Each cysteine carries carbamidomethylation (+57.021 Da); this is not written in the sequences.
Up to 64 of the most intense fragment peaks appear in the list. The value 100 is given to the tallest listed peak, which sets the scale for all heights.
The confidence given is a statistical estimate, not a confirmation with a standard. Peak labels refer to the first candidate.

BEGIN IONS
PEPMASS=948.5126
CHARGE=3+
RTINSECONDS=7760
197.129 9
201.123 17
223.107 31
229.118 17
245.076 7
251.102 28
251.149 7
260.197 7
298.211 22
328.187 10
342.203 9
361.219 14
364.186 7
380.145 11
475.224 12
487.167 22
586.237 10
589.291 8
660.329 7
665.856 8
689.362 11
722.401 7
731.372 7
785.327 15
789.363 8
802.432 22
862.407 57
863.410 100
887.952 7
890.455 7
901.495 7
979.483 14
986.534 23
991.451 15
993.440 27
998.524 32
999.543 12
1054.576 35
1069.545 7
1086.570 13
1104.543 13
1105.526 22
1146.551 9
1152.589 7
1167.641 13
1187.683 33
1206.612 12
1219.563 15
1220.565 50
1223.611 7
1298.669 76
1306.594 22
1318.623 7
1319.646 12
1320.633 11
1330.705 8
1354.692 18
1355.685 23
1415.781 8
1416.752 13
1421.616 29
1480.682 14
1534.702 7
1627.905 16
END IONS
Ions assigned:
y2 +IK 260.20
b10 1054.58
b11 +I 1167.64
b12 +Y 1330.71
b12 2+ 665.86
b13 2+ +I 722.40
b15 +IA 1627.91
y10-CH4SO 1152.59
First choice: KRPANTLASDIYIIAHQM(ox)SITDQIK [fairly high]
Modified residues: oxidation on M18; Elemental formula: C124H207N35O39S; Calculated mass: 2842.5011 Da; Error: +5.2 ppm; Explained intensity: 9%; Backbone bonds with an ion: 6 of 24; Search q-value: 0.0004; Source protein: Tegumental antigen (SmTAL11, G4VA28); Organism: Schistosoma mansoni
Likely interfering peptide: DLLM(ox)SMGSAAPSAVAAPTSAPVAAAAGGGAEK, 3+, precursor 948.47. Ions: b2 229.12, b3 342.20, y7 589.29, y8 660.33, b10 993.44, y12 998.52, y16 1354.69

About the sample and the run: Origin (species): Schistosoma mansoni. Conditions of this sample: material: male posterior third (back end); time: adult, 45 days after mouse infection; sex: male. Protease: trypsin.